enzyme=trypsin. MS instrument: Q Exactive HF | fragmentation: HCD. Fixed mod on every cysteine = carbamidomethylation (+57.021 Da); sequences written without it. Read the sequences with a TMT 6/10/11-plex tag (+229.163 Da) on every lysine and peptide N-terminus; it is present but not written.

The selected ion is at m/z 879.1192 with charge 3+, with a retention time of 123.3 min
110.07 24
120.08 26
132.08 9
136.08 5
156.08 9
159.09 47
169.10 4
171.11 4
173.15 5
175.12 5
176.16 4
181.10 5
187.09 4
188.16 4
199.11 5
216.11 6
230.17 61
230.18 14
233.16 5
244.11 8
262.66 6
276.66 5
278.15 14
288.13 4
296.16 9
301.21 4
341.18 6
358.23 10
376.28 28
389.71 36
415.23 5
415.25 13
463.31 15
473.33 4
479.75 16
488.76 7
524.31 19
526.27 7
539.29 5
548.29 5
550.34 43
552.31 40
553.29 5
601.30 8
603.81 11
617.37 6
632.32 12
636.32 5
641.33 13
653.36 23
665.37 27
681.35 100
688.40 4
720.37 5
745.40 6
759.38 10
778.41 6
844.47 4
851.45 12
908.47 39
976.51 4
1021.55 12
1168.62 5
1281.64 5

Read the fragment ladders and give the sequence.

With m/z 879.1192 and charge 3+, the precursor has a neutral mass of 2634.336 Da.

Take water plus a proton (19.018) as the start and read the y series from the C-terminus:
y1 376.28: +357.26 = K(+229.16)
y2 463.31: +87.03 = S
y3 550.34: +87.03 = S
y4 665.37: +115.03 = D
y5 851.45: +186.08 = W
y6 908.47: +57.02 = G
y7 1021.55: +113.08 = L/I
y8 1168.62: +147.07 = F
Difference between MH+ and the last y ion: 1466.72 = an open gap

b series read N-terminus first; origin at a proton (1.007):
b1 358.23: +357.22 = Q with the terminal +229.16
b2 415.25: +57.02 = G
b3 552.31: +137.06 = H
b4 681.35: +129.04 = E
b5 778.41: +97.06 = P
b7 976.51: +198.10 = perhaps P + T (order unknown)
b? 1281.64: +305.13 = an open gap

From b 1281.64, y 1168.62 and the neutral mass: 186.09 = W

Putting the steps together: QGHEP(198.10 Da)(305.13 Da)WFLGWDSSK. This is not a full sequence. Read L as L or I.

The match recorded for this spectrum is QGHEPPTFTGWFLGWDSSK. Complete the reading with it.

Gap 198.10 -> PT (198.100)
Gap 305.13 -> FTG (305.138)
The peptide's calculated mass is 2634.327 Da.

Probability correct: 99%
Annotated peaks: 110.07 (imm. H); 120.08 (imm. F); 159.09 (imm. W); 171.11 (int LG); 181.10 (int PT-H2O); 199.11 (int PT); 216.11 (int GW-CO); 230.17 (intact tag); 244.11 (int GW); 276.66 (b3++); 278.15 (int PPT-H2O); 296.16 (int PPT); 341.18 (b4++); 358.23 (b1); 376.28 (y1); 389.71 (b5++); 415.25 (b2); 463.31 (y2); 479.75 (b7-H2O++); 488.76 (b7++); 524.31 (a3); 550.34 (y3); 552.31 (b3); 553.29 (b8-H2O++); 601.30 (int PPTFTG); 603.81 (b9-H2O++); 632.32 (b10-H2O++); 641.33 (b10++); 653.36 (a4); 665.37 (y4); 681.35 (b4); 778.41 (b5); 851.45 (y5); 908.47 (y6); 976.51 (b7); 1021.55 (y7); 1168.62 (y8); 1281.64 (b10)